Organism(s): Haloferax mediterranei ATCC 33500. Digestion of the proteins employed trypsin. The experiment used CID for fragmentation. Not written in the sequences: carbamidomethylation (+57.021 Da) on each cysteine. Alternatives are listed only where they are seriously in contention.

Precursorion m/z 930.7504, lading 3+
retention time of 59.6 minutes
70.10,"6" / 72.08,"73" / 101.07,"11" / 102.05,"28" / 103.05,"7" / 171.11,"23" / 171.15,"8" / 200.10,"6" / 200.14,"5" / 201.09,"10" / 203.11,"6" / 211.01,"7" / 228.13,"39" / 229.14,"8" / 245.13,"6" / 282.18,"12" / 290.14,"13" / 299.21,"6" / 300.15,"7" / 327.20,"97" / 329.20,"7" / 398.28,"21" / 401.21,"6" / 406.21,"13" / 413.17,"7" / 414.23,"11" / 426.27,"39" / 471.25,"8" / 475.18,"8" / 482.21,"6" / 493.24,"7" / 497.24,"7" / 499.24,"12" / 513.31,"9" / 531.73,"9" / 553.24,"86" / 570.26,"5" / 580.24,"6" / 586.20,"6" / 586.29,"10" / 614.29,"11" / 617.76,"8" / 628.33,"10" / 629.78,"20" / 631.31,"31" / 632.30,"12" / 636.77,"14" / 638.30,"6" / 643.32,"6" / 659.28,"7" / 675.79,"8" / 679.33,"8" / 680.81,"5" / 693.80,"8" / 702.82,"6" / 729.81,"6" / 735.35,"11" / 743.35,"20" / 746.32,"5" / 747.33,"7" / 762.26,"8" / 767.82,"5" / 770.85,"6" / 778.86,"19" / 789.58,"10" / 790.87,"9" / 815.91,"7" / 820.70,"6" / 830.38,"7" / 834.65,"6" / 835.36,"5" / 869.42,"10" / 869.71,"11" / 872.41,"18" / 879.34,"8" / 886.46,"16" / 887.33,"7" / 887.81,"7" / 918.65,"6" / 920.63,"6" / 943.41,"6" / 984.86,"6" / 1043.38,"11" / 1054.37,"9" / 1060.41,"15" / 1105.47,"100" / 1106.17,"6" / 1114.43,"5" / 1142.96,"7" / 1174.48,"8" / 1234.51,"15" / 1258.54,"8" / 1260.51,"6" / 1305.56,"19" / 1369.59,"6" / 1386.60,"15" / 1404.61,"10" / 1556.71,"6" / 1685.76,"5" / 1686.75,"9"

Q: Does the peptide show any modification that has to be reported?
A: None.

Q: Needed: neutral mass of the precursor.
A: Applying (m/z − 1.00728) × 3 yields 2789.229 Da.

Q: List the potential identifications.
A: GAVVVSDDEGGSNAQVAEPFDDPETER [99%]

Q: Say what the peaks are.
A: immonium V at 72.08; immonium E at 102.05; internal AV at 171.11; internal AQ at 200.10; a3 at 200.14; internal AE at 201.09; b3 at 228.13; internal PF at 245.13; internal VAE at 300.15; b4 at 327.20; a5 at 398.28; b5 at 426.27; internal PFDD at 475.18; b6 at 513.31; y9++ at 553.24; y10++ at 617.76; b7 at 628.33; y5 at 631.31; y12-H2O++ at 693.80; y12++ at 702.82; b8 at 743.35; y6 at 746.32; b9 at 872.41; y9 at 1105.47; y22-NH3++ at 1174.48; y10 at 1234.51; b14 at 1258.54; y11 at 1305.56; b15-NH3 at 1369.59; b15 at 1386.60; y12 at 1404.61; b17 at 1556.71; b18 at 1685.76; b18 iso1 at 1686.75

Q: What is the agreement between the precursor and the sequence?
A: Compared with the calculated m/z (930.7494), the error amounts to +1.1 ppm.

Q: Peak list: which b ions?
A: b3, b4, b5, b6, b7, b8, b9, b14, b15, b17 and b18.